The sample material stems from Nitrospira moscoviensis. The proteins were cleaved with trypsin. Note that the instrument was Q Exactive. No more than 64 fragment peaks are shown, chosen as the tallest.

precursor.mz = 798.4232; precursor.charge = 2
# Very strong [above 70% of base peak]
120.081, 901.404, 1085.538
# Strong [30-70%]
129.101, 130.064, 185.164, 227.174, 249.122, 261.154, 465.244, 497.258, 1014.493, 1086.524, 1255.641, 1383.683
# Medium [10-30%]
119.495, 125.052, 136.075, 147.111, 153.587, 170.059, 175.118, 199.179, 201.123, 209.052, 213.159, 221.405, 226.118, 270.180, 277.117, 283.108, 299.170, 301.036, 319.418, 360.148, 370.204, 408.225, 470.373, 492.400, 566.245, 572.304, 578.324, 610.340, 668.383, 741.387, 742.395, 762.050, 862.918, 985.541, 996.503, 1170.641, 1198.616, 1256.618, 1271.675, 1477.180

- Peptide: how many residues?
  Its length is 16 residues.

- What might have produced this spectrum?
    IVGAGLAIC(cam)MIGGHAR: confident, 99%

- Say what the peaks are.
  901.404 y8+, 1085.538 y10+, 185.164 a2+, 1014.493 y9+, 1255.641 y12+, 1383.683 y14+, 497.258 y5+, 175.118 y1+, 299.170 internal GAGL, 610.340 y6+, 213.159 b2+, 741.387 y7+, 270.180 b3+, 1198.616 y11+